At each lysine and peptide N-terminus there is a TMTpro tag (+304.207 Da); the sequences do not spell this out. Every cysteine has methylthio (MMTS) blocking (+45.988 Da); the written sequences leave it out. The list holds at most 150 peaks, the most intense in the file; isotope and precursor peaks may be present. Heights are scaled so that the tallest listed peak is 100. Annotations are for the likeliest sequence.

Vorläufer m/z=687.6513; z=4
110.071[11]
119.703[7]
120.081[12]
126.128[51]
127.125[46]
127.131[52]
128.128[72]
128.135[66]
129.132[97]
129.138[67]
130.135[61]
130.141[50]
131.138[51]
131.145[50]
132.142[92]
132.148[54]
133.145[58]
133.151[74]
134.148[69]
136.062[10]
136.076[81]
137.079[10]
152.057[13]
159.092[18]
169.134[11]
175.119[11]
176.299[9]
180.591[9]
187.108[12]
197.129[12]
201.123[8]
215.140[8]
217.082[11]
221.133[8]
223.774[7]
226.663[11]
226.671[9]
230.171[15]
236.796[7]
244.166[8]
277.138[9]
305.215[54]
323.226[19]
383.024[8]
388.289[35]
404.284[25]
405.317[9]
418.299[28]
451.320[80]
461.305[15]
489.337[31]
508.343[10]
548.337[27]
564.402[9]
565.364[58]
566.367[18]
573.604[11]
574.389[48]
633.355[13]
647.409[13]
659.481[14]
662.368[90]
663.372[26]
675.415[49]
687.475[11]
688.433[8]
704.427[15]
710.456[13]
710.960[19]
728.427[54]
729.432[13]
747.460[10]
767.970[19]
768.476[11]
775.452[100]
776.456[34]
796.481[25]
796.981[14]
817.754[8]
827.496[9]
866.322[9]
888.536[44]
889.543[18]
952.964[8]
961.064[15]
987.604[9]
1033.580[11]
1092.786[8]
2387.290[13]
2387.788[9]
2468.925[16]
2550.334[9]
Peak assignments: 451.320 [y1 +K], 565.364 [y2 +N], 728.427 [y3 +Y], 827.496 [y4 +V], 418.299 [b1 +L], 662.368 [b3 +ED], 775.452 [b4 +L], 888.536 [b5 +I], 987.604 [b6 +V], 710.456 [b7²⁺ +K], 767.970 [b8²⁺ +D], 796.481 [b9²⁺ +G], 961.064 [b12²⁺ +LTD], 548.337 [y2-NH3], 747.460 [a4], 197.129 [int LT-H2O], 215.140 [int LT], 217.082 [int TD], 647.409 [int VKD], 704.427 [int VKDG], 136.076 [immonium Y], 305.215 [tag ion], 126.128 [reporter ion], 127.125 [reporter ion], 127.131 [reporter ion], 128.128 [reporter ion], 128.135 [reporter ion], 129.132 [reporter ion], 129.138 [reporter ion], 130.135 [reporter ion], 130.141 [reporter ion], 131.138 [reporter ion], 131.145 [reporter ion], 132.142 [reporter ion], 132.148 [reporter ion], 133.145 [reporter ion], 133.151 [reporter ion], 134.148 [reporter ion], 137.079 [immonium Y isotope], 566.367 [y2 isotope], 663.372 [b3 isotope], 710.960 [b7²⁺ isotope], 729.432 [y3 isotope], 768.476 [b8²⁺ isotope], 776.456 [b4 isotope], 796.981 [b9²⁺ isotope], 889.543 [b5 isotope]
Best match: LEDLIVKDGLTDVYNK
Confidence in the match: 99%
Alternative assignments: none close
PTMs: only the fixed ones
Molecular formula: C106[13C]21H210N22[15N]6O37
Calculated monoisotopic mass: 2746.5938 Da
Share of listed intensity explained: 76%
Bond coverage: 12 of 15
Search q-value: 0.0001
Taxon: Homo sapiens

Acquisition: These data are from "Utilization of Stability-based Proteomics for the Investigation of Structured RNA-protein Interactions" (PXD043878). Taxon: Homo sapiens. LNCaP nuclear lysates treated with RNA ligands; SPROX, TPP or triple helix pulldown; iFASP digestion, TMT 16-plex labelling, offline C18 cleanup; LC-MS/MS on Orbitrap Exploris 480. Sample details: strain: LNCaP; material: nuclear lysate. Peptides were generated by digestion with trypsin. Setup: Orbitrap Exploris 480, HCD.